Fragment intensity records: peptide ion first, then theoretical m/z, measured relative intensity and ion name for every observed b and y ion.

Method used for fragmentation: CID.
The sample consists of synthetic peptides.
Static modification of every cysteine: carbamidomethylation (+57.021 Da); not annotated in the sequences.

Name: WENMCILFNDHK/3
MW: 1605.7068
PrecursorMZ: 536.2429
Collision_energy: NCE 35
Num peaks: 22
257.1244 1 y4^2
284.1717 7 y2
316.1292 19 b2
330.6586 9 y5^2
387.2007 22 y6^2
399.1987 3 y3
430.1721 3 b3
443.7427 4 y7^2
513.2416 19 y4
523.7581 12 y8^2
561.2126 3 b4
589.2783 16 y9^2
646.2997 100 y10^2
660.3100 58 y5
710.8210 85 y11^2
721.2432 15 b5
730.8079 8 b11^2
773.3940 32 y6
834.3273 18 b6
886.4781 8 y7
947.4114 4 b7
1046.5088 49 y8

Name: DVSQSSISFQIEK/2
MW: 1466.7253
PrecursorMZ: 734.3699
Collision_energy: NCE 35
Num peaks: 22
215.1026 3 b2
276.1554 9 y2
302.1347 4 b3
389.2395 18 y3
430.1932 6 b4
517.2253 42 b5
583.8062 9 y10^2
604.2573 10 b6
627.3223 77 y11^2
664.3665 34 y5
676.8564 2 y12^2
717.3414 29 b7
751.3985 100 y6
804.3734 12 b8
864.4825 31 y7
951.4418 45 b9
1038.5466 50 y9
1079.5004 12 b10
1166.6052 5 y10
1192.5845 16 b11
1253.6372 10 y11
1321.6271 11 b12

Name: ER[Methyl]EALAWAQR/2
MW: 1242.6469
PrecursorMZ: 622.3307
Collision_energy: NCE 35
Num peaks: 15
300.1666 1 b2
374.2146 2 y3
429.2092 2 b3
500.2463 1 b4
557.8094 55 y9^2
560.2939 5 y4
613.3304 100 b5
631.3311 6 y5
684.3675 4 b6
744.4152 3 y6
815.4523 8 y7
870.4468 6 b7
941.4839 5 b8
944.4948 9 y8
1069.5425 6 b9